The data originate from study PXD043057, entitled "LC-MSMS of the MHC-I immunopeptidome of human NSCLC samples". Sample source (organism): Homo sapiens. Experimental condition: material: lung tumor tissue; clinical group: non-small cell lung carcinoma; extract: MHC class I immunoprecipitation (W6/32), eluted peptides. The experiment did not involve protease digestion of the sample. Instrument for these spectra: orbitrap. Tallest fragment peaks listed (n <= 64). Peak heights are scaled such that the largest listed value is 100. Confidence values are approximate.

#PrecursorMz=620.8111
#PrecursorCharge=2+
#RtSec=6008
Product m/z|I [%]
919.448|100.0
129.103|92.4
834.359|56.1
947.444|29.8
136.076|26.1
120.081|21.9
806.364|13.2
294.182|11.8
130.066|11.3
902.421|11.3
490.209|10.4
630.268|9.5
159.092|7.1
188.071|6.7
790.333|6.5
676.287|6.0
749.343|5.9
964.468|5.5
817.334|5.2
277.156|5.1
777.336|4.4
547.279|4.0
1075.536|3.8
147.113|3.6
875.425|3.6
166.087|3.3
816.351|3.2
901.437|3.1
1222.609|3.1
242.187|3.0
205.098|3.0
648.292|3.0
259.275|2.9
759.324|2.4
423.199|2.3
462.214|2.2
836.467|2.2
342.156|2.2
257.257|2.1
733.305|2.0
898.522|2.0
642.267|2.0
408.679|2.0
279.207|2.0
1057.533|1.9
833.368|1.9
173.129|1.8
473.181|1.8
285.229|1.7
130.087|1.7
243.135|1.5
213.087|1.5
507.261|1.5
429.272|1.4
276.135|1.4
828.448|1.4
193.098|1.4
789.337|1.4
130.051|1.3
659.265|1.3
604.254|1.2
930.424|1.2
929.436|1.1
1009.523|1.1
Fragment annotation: y1 166.09; y2 294.18; b4 490.21; b5 676.29; b6 777.34; b7 834.36; b8 947.44; b9 1075.54; y2-NH3 277.16; b4-NH3 473.18; b5-NH3 659.27; b6-H2O 759.32; b7-H2O 816.35; b7-NH3 817.33; b7-H2O++ 408.68; b8-H2O 929.44; b8-NH3 930.42; b9-H2O 1057.53; a4 462.21; a5 648.29; a6 749.34; a7 806.36; a8 919.45; imm. F 120.08; imm. W 159.09
Sequence: RTCEWTGLKF (prob. 99%)
PTMs: none
Molecular formula: C56H85N15O15S
Calculated monoisotopic mass: 1239.6070 Da
Precursor error: +0.5 ppm
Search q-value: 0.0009
Source protein: WD repeat-containing protein 82 (WDR82, Q6UXN9)
Organism: Homo sapiens